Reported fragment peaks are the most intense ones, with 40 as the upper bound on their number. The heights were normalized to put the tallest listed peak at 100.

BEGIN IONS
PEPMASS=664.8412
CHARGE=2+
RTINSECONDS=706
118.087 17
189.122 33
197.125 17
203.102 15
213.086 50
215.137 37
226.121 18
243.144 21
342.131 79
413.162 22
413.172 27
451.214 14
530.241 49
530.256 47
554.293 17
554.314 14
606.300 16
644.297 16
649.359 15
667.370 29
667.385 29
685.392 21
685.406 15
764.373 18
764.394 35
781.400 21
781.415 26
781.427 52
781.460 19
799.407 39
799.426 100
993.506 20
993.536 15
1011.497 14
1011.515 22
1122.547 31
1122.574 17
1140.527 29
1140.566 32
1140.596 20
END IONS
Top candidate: ELNKSINPDEAV
Est. probability: 0.90
Not ruled out: none in contention
Molecular formula: C56H93N15O22 | Calculated mass: 1327.6620 Da | Precursor error: +4.4 ppm | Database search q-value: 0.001 | Measured neutral mass: 1327.668 Da | Order taken from the database: E1-I6, P8-D9
Marked peaks:
b7+: 799.43
int. PDE: 342.13
int. PD: 213.09
y5+: 530.24
a2+: 215.14
y2+: 189.12
b10+: 1140.57
b10-H2O+: 1122.55
b6-H2O+: 667.37
int. PDEA: 413.17
b7-H2O+: 781.42
b9+: 1011.52
b6+: 685.39
int. NK: 243.14
b9-H2O+: 993.51
y1+: 118.09
b5-H2O+: 554.29
b11++: 606.30
y6+: 644.30

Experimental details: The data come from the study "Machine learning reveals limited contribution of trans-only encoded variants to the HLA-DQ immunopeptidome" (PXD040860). Source species: Homo sapiens. Experimental condition: run type: fraction series; strain: IHW09060; material: HLA-homozygous B lymphoblastoid cells; medium: RPMI with 15% fetal bovine serum and sodium pyruvate; extract: HLA-DQ-bound peptides (SPVL3 antibody affinity eluate); fraction: RP-HPLC fraction 18. Which protease was used? None; the peptides were measured undigested. The instrument was TripleTOF 5600.